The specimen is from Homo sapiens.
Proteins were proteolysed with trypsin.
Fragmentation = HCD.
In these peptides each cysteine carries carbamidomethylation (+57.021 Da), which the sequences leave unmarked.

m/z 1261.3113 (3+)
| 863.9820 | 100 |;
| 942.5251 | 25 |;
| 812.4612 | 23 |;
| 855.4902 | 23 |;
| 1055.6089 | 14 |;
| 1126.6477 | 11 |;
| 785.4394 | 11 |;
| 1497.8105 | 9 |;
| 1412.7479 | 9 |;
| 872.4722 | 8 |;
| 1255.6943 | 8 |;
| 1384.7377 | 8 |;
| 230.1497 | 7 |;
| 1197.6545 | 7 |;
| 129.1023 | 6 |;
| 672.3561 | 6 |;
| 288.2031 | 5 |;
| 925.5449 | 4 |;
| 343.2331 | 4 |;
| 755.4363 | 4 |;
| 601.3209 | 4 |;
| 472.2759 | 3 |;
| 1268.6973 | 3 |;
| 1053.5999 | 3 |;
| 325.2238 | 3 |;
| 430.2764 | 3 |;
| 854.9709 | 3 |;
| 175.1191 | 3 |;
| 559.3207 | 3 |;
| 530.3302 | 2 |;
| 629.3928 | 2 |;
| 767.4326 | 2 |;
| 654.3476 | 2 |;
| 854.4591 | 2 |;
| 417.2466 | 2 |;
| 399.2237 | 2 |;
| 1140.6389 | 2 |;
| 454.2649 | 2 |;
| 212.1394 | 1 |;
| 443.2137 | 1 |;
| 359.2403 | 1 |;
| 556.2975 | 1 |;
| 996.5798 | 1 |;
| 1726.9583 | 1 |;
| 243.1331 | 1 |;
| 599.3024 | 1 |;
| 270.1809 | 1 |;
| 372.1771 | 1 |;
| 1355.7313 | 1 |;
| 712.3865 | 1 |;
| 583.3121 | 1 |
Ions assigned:
- y1, 175.1191
- y2, 288.2031
- y3, 417.2466
- y4, 530.3302
- y5, 629.3928
- y7, 855.4902
- y8, 942.5251
- y9, 1055.6089
- y10, 1126.6477
- y11, 1255.6943
- y12, 1384.7377
- y13, 1497.8105
- y15, 1726.9583
- y15++, 863.9820
- y15-H2O++, 854.9709
- internal-TK-H2O, 212.1394
- internal-TK, 230.1497
- internal-LE, 243.1331
- internal-TKL-H2O, 325.2238
- internal-TKL, 343.2331
- internal-LEE, 372.1771
- internal-LEEA, 443.2137
- internal-TKLE, 472.2759
Peptide: VCLCQGSAGSGAIGPVEAAIRTKLEEALSPEVLELR at M+1
Confidence in the match: about even
Also possible: VCLCQ[Deamidated]GSAGSGAIGPVEAAIRTKLEEALSPEVLELR, less likely
The 1 Da shift has two readings: isotope or deamidation.
From protein: BolA-like protein 1 (BOLA1, Q9Y3E2)
Residues: 17-52